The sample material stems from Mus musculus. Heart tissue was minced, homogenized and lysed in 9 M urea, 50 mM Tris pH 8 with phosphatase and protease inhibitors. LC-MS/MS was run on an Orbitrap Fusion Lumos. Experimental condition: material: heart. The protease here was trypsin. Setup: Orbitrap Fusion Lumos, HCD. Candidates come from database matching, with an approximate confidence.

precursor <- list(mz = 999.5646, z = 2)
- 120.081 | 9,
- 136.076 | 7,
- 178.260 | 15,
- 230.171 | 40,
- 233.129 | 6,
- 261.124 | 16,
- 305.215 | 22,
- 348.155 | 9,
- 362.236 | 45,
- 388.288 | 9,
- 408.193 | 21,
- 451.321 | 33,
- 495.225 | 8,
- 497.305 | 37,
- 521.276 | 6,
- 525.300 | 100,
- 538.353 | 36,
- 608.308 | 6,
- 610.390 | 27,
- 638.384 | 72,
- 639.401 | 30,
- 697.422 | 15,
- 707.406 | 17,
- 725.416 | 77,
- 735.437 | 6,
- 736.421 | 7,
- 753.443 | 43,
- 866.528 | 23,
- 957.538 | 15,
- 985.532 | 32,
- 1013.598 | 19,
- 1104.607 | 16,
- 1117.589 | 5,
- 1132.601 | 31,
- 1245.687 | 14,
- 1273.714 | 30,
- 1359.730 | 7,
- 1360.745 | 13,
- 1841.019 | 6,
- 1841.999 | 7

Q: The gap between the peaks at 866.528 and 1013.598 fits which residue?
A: The step is 147.070; phenylalanine (F) has residue mass 147.068 and matches it.

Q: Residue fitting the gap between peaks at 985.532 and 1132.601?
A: The separation is 147.069, consistent with phenylalanine (F) at residue mass 147.068.

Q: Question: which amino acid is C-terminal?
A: Lysine (K)

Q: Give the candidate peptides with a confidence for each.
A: [TMTpro]-GYISPYFINTSK[TMTpro], 99%

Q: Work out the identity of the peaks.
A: 120.081 = Imm-F, 136.076 = Imm-Y, 233.129 = internal PY-CO, 261.124 = internal PY, 305.215 = cleaved tag, 348.155 = internal SPY, 362.236 = b1, 408.193 = internal PYF, 451.321 = y1, 495.225 = internal SPYF, 497.305 = a2, 521.276 = internal PYFI, 525.300 = b2, 538.353 = y2, 610.390 = a3, 638.384 = b3, 639.401 = y3, 697.422 = a4, 707.406 = b4-H2O, 725.416 = b4, 735.437 = y4-H2O, 736.421 = y4-NH3, 753.443 = y4, 866.528 = y5, 957.538 = a6, 985.532 = b6, 1013.598 = y6, 1104.607 = a7, 1132.601 = b7, 1245.687 = b8, 1273.714 = y8, 1359.730 = b9, 1360.745 = y9

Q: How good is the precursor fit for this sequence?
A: The m/z calculates to 999.5632, so the error is +1.4 ppm.

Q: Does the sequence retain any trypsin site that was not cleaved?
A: Missed cleavages: none.